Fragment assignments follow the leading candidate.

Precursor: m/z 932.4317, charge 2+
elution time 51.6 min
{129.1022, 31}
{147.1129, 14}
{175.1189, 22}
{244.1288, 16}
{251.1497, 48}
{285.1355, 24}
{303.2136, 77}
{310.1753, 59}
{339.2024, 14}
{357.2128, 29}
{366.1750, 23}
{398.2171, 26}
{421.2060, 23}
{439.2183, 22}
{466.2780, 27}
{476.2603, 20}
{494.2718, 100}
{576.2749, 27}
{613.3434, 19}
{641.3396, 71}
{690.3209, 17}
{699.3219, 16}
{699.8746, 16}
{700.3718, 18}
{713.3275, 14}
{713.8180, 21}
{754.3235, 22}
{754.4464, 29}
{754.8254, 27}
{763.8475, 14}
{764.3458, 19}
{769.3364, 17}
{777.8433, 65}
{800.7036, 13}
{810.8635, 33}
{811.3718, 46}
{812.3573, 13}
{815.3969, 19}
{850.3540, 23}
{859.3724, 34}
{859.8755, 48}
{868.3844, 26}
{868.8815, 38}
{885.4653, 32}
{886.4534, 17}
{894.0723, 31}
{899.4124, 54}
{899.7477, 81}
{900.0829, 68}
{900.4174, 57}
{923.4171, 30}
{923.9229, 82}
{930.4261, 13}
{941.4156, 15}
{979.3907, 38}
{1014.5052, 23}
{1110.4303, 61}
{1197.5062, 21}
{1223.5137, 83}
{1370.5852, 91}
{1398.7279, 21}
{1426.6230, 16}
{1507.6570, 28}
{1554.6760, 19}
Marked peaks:
y1-H2O	129.1022
y1	147.1129
b2	244.1288
LH internal	251.1497
HF internal	285.1355
y2	310.1753
b3-H2O	339.2024
b3	357.2128
DLH internal	366.1750
LHF internal	398.2171
y3-H2O	421.2060
y3	439.2183
a4	466.2780
b4-H2O	476.2603
b4	494.2718
y4	576.2749
a5	613.3434
b5	641.3396
y5	690.3209
b11++	713.3275
y11++	754.3235
y11++ 13C	754.8254
b12-NH3++	769.3364
b12++	777.8433
y12++	810.8635
y12++ 13C	811.3718
y6	850.3540
b13++	859.3724
y13-NH3++	859.8755
y13++	868.3844
y13++ 13C	868.8815
b7	885.4653
p-H2O++	923.4171
p-NH3++	923.9229
y7	979.3907
b8	1014.5052
y8	1110.4303
y9	1223.5137
y10	1370.5852
y11	1507.6570
b12	1554.6760
Candidate: KDLHFLMEC[+57.0215]NHEYK
Reliability: 99%
Modified residues: carbamidomethylation on C9; Error: +2.4 ppm; Intensity explained: 69%; Cleavages seen: 13 of 13; Precursor neutral mass: 1862.849 Da; Residues whose order the peaks leave open: none

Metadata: Sample: Homo sapiens. Sample details: strain: LoVo. Protein digestion was performed with trypsin. Fragmentation used: HCD.